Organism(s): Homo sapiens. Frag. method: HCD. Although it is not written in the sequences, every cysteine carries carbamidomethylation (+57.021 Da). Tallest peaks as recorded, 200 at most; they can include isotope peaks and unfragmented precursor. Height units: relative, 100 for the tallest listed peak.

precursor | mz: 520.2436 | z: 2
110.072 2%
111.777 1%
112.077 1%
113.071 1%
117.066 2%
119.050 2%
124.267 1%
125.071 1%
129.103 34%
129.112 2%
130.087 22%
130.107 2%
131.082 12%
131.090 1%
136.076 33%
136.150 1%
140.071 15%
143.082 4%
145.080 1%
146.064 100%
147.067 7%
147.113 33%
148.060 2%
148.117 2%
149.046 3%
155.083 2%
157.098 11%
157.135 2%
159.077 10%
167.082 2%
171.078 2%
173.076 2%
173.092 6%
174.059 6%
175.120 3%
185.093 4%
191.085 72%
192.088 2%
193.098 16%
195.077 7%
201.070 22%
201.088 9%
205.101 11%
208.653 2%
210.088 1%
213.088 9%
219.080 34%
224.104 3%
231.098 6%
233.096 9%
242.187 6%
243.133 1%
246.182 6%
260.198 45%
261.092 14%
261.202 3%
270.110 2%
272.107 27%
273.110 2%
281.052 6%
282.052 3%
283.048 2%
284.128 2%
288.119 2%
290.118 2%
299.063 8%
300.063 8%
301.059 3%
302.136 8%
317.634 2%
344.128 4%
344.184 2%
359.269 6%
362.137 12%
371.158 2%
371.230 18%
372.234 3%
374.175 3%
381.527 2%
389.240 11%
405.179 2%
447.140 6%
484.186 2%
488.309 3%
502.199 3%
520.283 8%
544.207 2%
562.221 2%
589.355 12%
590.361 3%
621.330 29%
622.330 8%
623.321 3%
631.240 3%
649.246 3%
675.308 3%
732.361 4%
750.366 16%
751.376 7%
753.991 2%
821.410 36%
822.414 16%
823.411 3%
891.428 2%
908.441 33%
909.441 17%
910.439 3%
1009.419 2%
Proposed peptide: MSAETMELK, secure
Mods: none
Chemical formula: C42H74N10O16S2
Theoretical neutral mass: 1038.4726 Da
Error: +0.1 ppm
Explained intensity: 64%
Bonds covered: 7 of 8
Precursor neutral mass: 1038.473 Da
Ions assigned: [(147.11, "y1"), (260.20, "y2"), (389.24, "y3"), (621.33, "y5"), (750.37, "y6"), (821.41, "y7"), (908.44, "y8"), (219.08, "b2"), (290.12, "b3"), (129.10, "y1-H2O"), (130.09, "y1-NH3"), (242.19, "y2-H2O"), (371.23, "y3-H2O"), (732.36, "y6-H2O"), (201.07, "b2-H2O"), (272.11, "b3-H2O"), (502.20, "b5-H2O"), (191.09, "a2"), (131.08, "int SA-CO"), (159.08, "int SA"), (173.09, "int AE-CO"), (201.09, "int AE"), (205.10, "int TM-CO"), (213.09, "int ET-H2O"), (231.10, "int ET"), (233.10, "int TM"), (243.13, "int EL"), (261.09, "int ME"), (270.11, "int SAE-H2O"), (288.12, "int SAE"), (302.14, "int AET"), (344.13, "int ETM-H2O"), (362.14, "int ETM"), (374.18, "int MEL"), (130.11, "y1-H2O isotope"), (131.09, "y1-NH3 isotope"), (148.12, "y1 isotope"), (192.09, "a2 isotope"), (261.20, "y2 isotope"), (273.11, "b3-H2O isotope"), (372.23, "y3-H2O isotope"), (622.33, "y5 isotope"), (751.38, "y6 isotope"), (822.41, "y7 isotope"), (823.41, "y7 2nd isotope"), (909.44, "y8 isotope"), (910.44, "y8 2nd isotope")]